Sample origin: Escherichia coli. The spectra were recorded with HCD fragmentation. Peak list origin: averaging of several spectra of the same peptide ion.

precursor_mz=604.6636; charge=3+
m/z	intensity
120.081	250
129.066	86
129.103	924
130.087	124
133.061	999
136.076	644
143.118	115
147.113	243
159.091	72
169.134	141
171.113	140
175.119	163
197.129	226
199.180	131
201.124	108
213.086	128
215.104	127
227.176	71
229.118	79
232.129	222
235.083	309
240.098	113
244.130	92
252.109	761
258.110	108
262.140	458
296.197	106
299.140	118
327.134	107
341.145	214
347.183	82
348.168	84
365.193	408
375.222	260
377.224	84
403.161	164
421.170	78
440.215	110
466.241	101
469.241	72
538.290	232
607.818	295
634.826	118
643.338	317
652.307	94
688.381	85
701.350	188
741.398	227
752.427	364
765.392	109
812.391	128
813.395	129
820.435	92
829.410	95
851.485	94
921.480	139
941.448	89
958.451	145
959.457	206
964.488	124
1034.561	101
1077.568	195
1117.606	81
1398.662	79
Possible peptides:
  NHLTGEIQALHAPVVVN (99%)
Mods: none | Chemical formula: C80H130N24O24 | Calculated mass: 1810.9690 Da | Share of listed intensity explained: 40% | Cleavages seen: 12 of 16 | Stretches of unproven order: N1-H2, G5-E6, Q8-A9, P13-V14
Assignments: y1+ +N 133.061; y2+ +V 232.129; b2+ +NH 252.109; b3+ +L 365.193; b4+ +T 466.241; b6+ +GE 652.307; b7+ +I 765.392; b9+ +QA 964.488; b10+ +L 1077.568; b11++ +H 607.818; b12++ +A 643.338; b14++ +PV 741.398; y2-NH3+ 215.104; b2-NH3+ 235.083; b3-H2O+ 347.183; b3-NH3+ 348.168; b12-NH3++ 634.826; int PV-CO 169.134; int PV 197.129; int PVV 296.197